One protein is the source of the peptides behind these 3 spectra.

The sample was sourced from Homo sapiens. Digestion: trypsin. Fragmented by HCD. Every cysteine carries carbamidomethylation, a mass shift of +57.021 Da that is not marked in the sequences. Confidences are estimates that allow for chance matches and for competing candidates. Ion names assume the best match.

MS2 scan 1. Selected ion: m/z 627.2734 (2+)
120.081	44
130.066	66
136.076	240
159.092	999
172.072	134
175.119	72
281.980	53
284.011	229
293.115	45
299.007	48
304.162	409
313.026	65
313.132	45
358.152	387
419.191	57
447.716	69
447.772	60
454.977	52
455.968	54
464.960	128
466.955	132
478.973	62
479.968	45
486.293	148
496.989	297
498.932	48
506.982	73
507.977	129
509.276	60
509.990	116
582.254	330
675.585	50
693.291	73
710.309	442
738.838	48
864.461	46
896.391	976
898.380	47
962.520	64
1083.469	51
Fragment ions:
mz,ion
136.076,immonium Y
159.092,immonium W
172.072,b2
175.119,y1
304.162,y2
358.152,b3
419.191,y3
582.254,y4
693.291,y5-NH3
710.309,y5
896.391,y6
Proposed sequence: NGWWQYDER
Probability correct: 0.99

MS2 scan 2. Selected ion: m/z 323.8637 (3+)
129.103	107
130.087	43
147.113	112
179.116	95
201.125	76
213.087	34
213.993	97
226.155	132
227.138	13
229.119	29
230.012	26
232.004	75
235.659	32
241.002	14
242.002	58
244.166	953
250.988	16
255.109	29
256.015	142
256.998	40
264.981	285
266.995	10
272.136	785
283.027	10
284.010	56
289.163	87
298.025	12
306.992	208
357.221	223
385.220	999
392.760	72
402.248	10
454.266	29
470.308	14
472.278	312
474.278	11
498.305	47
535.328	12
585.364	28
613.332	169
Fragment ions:
mz,ion
129.103,y1-H2O
130.087,y1-NH3
147.113,y1
201.125,int DI-CO
226.155,y2-H2O
227.138,y2-NH3
229.119,int DI
244.166,y2
255.109,b2-NH3
272.136,b2
385.220,b3
454.266,y4-H2O
470.308,a4
472.278,y4
498.305,b4
585.364,y5
613.332,b5
Proposed sequence: RDIIDIPK
Probability correct: 0.99

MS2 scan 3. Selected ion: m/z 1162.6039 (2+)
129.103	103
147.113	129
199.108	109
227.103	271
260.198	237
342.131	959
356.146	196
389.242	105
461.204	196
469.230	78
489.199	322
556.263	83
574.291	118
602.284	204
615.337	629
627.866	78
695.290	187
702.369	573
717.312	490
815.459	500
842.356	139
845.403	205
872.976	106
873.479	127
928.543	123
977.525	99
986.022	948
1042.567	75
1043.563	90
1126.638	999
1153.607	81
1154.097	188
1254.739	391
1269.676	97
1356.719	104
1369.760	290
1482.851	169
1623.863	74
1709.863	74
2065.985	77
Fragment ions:
mz,ion
129.103,y1-H2O
147.113,y1
199.108,int PT
227.103,int PE
260.198,y2
342.131,int PED
356.146,int PEE
389.242,y3
469.230,int EIPE
489.199,int PEDF
602.284,int PEDFL
615.337,y5
627.866,y11^2+
695.290,b6
702.369,y6
717.312,int PEDFLD
815.459,y7
842.356,b7
872.976,y15^2+
873.479,y15^2+ isotope
928.543,y8
986.022,y17^2+
1042.567,y18^2+
1126.638,y10
1153.607,precursor-H2O^2+
1154.097,precursor-NH3^2+
1254.739,y11
1369.760,y12
1482.851,y13
1709.863,b15
Proposed sequence: (-17.03)-QEIPEDFLDKPTLLSPEELK
Probability correct: 0.99

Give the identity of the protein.
E3 ubiquitin-protein ligase RNF146 (RNF146, Q9NTX7).

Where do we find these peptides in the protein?
QEIPEDFLDKPTLLSPEELK (76-95), NGWWQYDER (112-120), RDIIDIPK (168-175).

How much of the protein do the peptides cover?
The sequence coverage is 37 of 359 residues, equal to 10%.